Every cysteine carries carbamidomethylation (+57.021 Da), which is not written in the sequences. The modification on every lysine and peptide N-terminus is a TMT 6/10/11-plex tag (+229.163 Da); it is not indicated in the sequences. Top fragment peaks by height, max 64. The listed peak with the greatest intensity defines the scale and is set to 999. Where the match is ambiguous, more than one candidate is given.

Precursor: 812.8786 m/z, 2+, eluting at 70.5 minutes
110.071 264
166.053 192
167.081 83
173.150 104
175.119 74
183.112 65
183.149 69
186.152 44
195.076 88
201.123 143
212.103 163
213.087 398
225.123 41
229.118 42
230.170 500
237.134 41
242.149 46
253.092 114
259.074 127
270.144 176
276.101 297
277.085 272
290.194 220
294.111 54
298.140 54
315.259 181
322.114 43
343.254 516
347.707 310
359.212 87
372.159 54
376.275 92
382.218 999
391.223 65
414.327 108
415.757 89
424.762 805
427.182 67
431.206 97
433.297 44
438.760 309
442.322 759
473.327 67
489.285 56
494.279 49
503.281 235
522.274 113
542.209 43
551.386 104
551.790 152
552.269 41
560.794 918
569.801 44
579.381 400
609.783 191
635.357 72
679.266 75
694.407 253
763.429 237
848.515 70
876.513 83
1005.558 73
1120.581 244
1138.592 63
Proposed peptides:
1. LVHDS[+79.9663]LEDLQM[+15.9949] 99%
Precursor mass error: +0.5 ppm
Explained intensity: 65%
Cleavages seen: 9 of 10
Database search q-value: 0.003
Precursor neutral mass: 1623.743 Da
Order not shown by the fragments: L6-E7
Annotation: 382.218 [b5-H3PO4²⁺]; 560.794 [b8-H3PO4²⁺]; 442.322 [b2]; 343.254 [b1]; 230.170 [tag ion]; 579.381 [b3]; 438.760 [b6-H3PO4²⁺]; 276.101 [y2-H2O]; 277.085 [y2-NH3]; 110.071 [Imm-H]; 694.407 [b4]; 1120.581 [b8-H3PO4]; 763.429 [b5-H3PO4]; 503.281 [b7-H3PO4²⁺]; 166.053 [y1]; 609.783 [b8²⁺]; 315.259 [a1]; 201.123 [int(DL-CO)]; 253.092 [int(HD)]; 414.327 [a2]; 551.386 [a3]; 431.206 [b5²⁺]; 876.513 [b6-H3PO4]; 1005.558 [b7-H3PO4]; 294.111 [y2]; 242.149 [int(LQ)]; 229.118 [int(DL)]; 237.134 [int(VH)]; 552.269 [b7²⁺]

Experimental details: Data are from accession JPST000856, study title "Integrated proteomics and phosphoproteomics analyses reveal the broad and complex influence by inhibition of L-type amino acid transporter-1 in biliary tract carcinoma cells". The biological source of the sample is Homo sapiens. Recorded for this sample: strain: HuCCT1; material: biliary tract cancer cells; extract: IMAC phosphopeptide enrichment. The peptides result from digestion with trypsin. The experiment used Q Exactive as its mass spectrometer.